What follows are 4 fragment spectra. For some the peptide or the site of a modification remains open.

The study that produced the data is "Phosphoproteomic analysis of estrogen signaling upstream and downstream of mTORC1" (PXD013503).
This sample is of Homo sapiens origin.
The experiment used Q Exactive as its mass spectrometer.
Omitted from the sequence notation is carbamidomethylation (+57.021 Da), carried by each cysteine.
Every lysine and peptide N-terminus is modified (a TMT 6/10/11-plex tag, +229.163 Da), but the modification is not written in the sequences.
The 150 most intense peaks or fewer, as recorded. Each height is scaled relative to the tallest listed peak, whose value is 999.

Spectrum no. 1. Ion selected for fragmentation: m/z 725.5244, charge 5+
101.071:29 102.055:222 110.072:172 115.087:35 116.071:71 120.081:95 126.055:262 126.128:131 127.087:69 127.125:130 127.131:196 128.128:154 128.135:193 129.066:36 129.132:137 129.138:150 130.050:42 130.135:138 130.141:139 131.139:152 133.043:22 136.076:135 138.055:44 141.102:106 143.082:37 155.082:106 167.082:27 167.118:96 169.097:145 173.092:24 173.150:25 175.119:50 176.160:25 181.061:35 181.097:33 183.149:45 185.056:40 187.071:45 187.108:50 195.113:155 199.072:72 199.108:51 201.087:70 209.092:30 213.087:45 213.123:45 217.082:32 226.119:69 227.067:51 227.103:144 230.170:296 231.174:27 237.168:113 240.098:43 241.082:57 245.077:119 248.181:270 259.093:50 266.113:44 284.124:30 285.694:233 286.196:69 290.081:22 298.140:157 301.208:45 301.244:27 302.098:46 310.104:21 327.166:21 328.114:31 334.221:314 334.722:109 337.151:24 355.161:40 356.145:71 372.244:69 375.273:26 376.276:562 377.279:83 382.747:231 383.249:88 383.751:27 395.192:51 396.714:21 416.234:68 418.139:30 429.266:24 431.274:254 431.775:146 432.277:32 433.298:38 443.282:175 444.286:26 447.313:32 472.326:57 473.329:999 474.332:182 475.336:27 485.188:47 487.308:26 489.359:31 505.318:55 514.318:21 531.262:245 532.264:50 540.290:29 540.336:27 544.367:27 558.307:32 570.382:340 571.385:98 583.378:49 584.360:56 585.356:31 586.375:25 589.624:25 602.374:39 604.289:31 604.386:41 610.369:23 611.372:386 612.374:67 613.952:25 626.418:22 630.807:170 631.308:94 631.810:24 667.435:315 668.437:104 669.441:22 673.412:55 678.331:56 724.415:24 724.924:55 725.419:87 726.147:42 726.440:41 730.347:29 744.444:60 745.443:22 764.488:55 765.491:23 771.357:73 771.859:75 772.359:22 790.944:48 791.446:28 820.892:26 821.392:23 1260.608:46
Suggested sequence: no peptide assigned

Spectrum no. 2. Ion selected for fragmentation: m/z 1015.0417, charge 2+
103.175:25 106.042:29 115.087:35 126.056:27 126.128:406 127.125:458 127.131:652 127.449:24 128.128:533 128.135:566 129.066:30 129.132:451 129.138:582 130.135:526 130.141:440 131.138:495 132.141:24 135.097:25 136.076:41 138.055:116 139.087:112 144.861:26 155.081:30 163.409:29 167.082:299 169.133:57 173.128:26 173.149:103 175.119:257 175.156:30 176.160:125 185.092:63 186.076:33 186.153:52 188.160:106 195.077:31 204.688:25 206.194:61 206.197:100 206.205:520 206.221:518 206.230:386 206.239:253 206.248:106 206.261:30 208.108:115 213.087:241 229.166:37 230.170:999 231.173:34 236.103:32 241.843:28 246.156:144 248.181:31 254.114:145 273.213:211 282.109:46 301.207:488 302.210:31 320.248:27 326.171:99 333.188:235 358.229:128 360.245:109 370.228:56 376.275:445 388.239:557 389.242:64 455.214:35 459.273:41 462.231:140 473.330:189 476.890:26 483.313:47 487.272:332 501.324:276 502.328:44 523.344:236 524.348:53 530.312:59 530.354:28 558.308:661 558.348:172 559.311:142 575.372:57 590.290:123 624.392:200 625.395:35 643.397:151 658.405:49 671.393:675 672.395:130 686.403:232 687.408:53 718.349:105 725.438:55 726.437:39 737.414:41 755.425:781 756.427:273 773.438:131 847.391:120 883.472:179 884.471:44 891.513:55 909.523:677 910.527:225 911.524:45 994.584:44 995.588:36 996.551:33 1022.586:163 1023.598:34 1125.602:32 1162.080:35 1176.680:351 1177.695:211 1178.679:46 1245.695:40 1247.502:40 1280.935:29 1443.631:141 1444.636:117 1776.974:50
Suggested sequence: ASIGQS(+79.97)PGLPSTTFK
Match confidence: very strong, 99%
Formula: C82[13C]8H148N19[15N]2O29P
Organism: Homo sapiens
Peak assignments:
- 126.13: tag reporter
- 127.13: tag reporter
- 127.13: tag reporter
- 128.13: tag reporter
- 128.14: tag reporter
- 129.13: tag reporter
- 129.14: tag reporter
- 130.14: tag reporter
- 130.14: tag reporter
- 131.14: tag reporter
- 132.14: tag reporter 13C
- 230.17: cleaved tag
- 231.17: cleaved tag 13C
- 273.21: a1
- 301.21: b1
- 302.21: b1 13C
- 360.25: a2
- 370.23: b2-H2O
- 376.28: y1
- 388.24: b2
- 389.24: b2 13C
- 473.33: a3
- 483.31: b3-H2O
- 501.32: b3
- 502.33: b3 13C
- 523.34: y2
- 524.35: y2 13C
- 530.35: a4
- 558.35: b4
- 624.39: y3
- 625.40: y3 13C
- 658.41: a5
- 686.40: b5
- 687.41: b5 13C
- 725.44: y4
- 726.44: y4 13C
- 755.43: b6-H3PO4
- 756.43: b6-H3PO4 13C
- 891.51: y6-H2O
- 909.52: y6
- 910.53: y6 13C
- 911.52: y6 13C2
- 1176.68: y9
- 1177.70: y9 13C
- 1178.68: y9 13C2
- 1245.70: y10-H3PO4

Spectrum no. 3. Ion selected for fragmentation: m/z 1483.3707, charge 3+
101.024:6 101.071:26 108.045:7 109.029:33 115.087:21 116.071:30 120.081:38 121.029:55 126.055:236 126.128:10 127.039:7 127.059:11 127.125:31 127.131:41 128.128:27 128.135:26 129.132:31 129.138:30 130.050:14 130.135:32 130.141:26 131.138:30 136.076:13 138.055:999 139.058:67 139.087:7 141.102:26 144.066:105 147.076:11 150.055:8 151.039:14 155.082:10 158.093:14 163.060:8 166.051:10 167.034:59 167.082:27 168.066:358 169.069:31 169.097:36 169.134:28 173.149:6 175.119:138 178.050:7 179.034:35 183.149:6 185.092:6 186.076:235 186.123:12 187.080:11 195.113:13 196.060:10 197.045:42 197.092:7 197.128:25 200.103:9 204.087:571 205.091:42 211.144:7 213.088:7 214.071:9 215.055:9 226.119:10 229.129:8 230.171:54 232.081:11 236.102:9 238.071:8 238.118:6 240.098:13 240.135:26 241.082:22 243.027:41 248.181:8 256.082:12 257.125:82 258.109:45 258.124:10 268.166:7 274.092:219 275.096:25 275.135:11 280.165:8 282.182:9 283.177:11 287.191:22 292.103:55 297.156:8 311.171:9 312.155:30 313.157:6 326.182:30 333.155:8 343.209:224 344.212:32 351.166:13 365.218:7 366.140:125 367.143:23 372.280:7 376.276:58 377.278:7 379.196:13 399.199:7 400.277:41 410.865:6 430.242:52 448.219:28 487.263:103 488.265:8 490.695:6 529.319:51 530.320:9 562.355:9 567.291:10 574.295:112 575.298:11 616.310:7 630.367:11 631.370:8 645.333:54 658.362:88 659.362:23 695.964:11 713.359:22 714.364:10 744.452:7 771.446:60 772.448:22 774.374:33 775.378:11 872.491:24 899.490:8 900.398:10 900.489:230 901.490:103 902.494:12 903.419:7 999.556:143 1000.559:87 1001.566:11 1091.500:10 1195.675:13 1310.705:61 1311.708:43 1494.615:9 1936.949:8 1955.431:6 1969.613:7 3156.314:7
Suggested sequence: none found

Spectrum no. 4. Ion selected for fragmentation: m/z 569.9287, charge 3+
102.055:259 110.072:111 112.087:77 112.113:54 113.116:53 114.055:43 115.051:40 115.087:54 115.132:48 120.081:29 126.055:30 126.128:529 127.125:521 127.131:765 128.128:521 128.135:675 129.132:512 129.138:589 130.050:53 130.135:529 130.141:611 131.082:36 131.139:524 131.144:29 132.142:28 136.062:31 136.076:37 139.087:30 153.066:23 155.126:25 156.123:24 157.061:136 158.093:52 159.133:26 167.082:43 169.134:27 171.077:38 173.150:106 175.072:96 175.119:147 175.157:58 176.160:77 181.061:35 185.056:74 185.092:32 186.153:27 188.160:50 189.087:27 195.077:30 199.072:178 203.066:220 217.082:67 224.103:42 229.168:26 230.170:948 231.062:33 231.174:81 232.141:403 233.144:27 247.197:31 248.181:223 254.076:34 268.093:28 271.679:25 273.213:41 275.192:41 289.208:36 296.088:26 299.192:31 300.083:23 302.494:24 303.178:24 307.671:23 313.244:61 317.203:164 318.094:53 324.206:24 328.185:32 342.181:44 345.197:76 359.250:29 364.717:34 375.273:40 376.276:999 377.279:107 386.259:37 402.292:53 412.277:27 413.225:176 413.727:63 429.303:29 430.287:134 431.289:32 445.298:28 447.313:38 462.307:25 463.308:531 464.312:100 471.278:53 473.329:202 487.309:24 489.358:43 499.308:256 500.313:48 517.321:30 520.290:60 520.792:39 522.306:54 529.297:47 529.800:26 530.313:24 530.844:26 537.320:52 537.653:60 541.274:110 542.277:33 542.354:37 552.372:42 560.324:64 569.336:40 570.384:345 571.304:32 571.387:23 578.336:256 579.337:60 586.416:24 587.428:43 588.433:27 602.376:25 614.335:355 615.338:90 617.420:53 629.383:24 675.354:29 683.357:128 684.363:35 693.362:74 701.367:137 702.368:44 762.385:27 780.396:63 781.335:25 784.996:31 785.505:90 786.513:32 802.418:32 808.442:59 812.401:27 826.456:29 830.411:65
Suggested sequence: SLS(+79.97)DSESDDSK
Match confidence: weak, 60%
Competing matches: SLSDS(+79.97)ESDDSK [very weak, 35%]
Same sequence; the site is what is uncertain.
Organism: Homo sapiens
Peak assignments, taking the likeliest candidate:
- 102.06: Imm-E
- 126.13: tag reporter
- 127.13: tag reporter
- 127.13: tag reporter
- 128.13: tag reporter
- 128.14: tag reporter
- 129.13: tag reporter
- 129.14: tag reporter
- 130.14: tag reporter
- 130.14: tag reporter
- 131.14: tag reporter
- 131.14: tag reporter
- 132.14: tag reporter 13C
- 230.17: cleaved tag
- 231.17: cleaved tag 13C
- 289.21: a1
- 300.08: internal SDD-H2O
- 317.20: b1
- 318.09: internal SDD
- 359.25: y1-NH3
- 376.28: y1
- 377.28: y1 13C
- 402.29: a2
- 412.28: b2-H2O
- 430.29: b2
- 431.29: b2 13C
- 445.30: y2-H2O
- 463.31: y2
- 464.31: y2 13C
- 499.31: b3-H3PO4
- 500.31: b3-H3PO4 13C
- 560.32: y3-H2O
- 578.34: y3
- 579.34: y3 13C
- 614.34: b4-H3PO4
- 615.34: b4-H3PO4 13C
- 675.35: y4-H2O
- 693.36: y4
- 701.37: b5-H3PO4
- 702.37: b5-H3PO4 13C
- 762.39: y5-H2O
- 780.40: y5
- 781.34: b5-H2O
- 830.41: b6-H3PO4